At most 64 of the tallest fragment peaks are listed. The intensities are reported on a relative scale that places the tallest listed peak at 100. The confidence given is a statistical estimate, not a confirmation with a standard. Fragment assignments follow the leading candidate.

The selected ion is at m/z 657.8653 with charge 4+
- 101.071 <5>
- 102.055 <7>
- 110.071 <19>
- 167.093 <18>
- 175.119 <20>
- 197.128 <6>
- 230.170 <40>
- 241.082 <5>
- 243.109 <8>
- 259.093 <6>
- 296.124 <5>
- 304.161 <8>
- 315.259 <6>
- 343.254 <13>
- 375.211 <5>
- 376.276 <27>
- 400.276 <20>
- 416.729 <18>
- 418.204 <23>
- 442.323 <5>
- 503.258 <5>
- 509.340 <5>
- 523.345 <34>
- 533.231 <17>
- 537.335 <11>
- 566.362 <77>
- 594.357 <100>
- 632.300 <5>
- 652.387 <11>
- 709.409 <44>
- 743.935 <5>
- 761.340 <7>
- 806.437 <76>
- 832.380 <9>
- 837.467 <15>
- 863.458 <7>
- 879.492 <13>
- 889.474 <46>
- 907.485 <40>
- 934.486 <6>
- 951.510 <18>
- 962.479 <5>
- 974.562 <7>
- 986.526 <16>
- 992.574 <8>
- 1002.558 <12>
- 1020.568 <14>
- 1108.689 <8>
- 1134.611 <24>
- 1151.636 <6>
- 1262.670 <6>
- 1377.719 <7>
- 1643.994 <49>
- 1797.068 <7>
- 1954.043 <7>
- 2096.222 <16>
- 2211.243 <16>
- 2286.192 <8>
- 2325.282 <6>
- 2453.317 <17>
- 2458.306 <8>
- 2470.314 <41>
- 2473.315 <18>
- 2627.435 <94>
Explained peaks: 175.119: y1 +R | 304.161: y2 +E | 418.204: y3 +N | 533.231: y4 +N[Deamidated] | 503.258: y6²⁺ +K[TMT6plex]D | 2286.192: y15 | 343.254: b1 +[TMT6plex]-I | 442.323: b2 +V | 1108.689: b6 | 2096.222: b12 | 2211.243: b13 +N[Deamidated] | 2325.282: b14 +N | 315.259: a1 | 102.055: imm E | 110.071: imm H | 230.170: intact tag
Candidate: [TMT6plex]-IVHK[TMT6plex]GDEC[Carbamidomethyl]ILK[TMT6plex]DN[Deamidated]NER
Probability: 98%
Error: +0.4 ppm
Share of listed intensity explained: 18%
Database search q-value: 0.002
Protein's organism: Homo sapiens
Observed mass: 2627.432 Da
Order not fixed by the main ion series: H3-D6, E7-L10, K11-D12

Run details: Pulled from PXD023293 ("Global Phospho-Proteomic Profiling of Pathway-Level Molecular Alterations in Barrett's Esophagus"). Material from Homo sapiens was analysed. Recorded for this sample: material: esophageal biopsy; multiplexed: Barrett's esophagus, paired adjacent normal and non-Barrett's control biopsies. Enzyme used for proteolysis: trypsin. Analysis was carried out on Q Exactive HF-X. Peaks come from MaxQuant's processed lists, in which most multiply charged fragments are given as 1+.